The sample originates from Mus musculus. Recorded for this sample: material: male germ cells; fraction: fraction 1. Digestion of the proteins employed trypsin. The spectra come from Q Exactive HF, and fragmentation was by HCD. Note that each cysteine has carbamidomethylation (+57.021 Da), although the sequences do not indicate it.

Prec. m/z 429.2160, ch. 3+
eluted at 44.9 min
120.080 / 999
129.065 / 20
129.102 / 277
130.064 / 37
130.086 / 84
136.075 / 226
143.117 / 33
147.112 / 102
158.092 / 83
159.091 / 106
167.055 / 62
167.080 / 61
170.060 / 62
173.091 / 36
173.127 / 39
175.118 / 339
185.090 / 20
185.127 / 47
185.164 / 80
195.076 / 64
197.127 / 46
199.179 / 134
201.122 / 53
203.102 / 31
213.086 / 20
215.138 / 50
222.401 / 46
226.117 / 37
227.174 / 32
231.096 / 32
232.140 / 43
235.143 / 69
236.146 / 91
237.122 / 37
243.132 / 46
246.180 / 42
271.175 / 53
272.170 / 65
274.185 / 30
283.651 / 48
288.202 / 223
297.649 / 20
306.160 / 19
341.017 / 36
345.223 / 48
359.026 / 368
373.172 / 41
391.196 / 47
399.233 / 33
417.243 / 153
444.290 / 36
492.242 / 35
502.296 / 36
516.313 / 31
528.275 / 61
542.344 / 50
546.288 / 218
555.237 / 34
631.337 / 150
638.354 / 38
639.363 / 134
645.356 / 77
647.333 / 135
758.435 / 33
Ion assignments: 175.118: y1 +R; 288.202: y2 +L; 417.243: y3 +E; 546.288: y4 +E; 647.333: y5 +T; 391.196: b3 +FKD; 492.242: b4 +T; 158.092: y1-NH3; 271.175: y2-NH3; 399.233: y3-H2O; 528.275: y4-H2O; 203.102: internal TE-CO; 213.086: internal TE-H2O; 215.138: internal EL-CO; 231.096: internal TE; 243.132: internal EL; 120.080: Imm-F
Possible peptides:
- FKDTFTEELR | high
Formula: C58H88N14O19 | Theoretical neutral mass: 1284.6350 Da | Share of listed intensity explained: 44% | Cleavages seen: 7 of 9 | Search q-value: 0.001 | Source protein: Ncbp2 antisense 2 (head to head) (Ncbp2as2, A0A0J9YTR2) | Precursor neutral mass: 1284.626 Da | Order not shown by the fragments: F1-D3